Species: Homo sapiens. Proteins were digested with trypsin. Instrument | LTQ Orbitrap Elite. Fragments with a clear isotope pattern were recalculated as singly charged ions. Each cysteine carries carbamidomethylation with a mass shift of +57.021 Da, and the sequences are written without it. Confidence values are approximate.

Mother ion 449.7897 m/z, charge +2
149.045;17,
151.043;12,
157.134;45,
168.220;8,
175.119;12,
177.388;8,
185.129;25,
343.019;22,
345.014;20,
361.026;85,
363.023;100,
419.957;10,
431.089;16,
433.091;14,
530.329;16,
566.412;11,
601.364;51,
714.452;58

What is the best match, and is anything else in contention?
ALLAELLR
Estimated confidence: 0.99

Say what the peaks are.
175.119,y1
530.329,y4
601.364,y5
714.452,y6
185.129,b2
157.134,a2

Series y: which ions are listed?
y1, y4, y5 and y6.